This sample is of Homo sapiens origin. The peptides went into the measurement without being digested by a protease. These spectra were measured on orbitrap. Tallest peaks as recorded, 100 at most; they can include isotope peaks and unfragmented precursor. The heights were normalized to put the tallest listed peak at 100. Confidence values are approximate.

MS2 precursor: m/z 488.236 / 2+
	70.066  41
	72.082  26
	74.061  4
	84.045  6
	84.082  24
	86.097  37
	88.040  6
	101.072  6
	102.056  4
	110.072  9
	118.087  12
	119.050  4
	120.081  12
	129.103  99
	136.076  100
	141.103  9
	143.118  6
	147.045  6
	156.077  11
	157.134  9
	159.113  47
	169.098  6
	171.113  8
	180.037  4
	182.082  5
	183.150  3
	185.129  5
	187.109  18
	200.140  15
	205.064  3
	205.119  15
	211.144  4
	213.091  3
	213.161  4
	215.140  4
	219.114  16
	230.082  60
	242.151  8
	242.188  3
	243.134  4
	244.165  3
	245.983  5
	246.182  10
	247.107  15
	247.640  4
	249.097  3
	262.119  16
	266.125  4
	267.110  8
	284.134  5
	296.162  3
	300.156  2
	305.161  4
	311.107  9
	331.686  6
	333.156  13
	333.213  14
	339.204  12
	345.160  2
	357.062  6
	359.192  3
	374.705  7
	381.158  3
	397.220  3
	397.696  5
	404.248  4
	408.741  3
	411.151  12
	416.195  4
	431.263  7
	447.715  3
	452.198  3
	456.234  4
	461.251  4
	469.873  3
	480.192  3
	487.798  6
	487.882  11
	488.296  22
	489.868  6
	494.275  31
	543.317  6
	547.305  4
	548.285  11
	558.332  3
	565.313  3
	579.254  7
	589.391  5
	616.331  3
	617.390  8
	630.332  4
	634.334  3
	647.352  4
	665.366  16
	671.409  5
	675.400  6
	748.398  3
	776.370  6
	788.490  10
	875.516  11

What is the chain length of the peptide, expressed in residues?
Its length is 9 residues.

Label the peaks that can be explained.
118.087: y1 +V, 205.119: y2 +S, 333.213: y3 +K, 404.248: y4 +A, 665.366: y7 +GGF, 311.107: b2 +YM[Oxidation], 187.109: y2-18, 296.162: y6-17(2+), 647.352: y7-18, 748.398: y8-64, 397.696: y8-18(2+), 247.107: b2-64, 456.234: precursor-64(2+), 262.119: internal-GGF, 333.156: internal-GGFA, 72.082: imm. V, 84.082: imm. K-17, 120.081: imm. F, 136.076: imm. Y

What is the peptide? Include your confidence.
YM[Oxidation]GGFAKSV, probability 99%

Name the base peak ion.
The identity of the m/z 136.076 peak is imm. Y: the immonium ion of tyrosine.

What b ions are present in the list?
b2.

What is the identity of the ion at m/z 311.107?
m/z 311.107: b2, the first 2 residues (YM), charge 1+.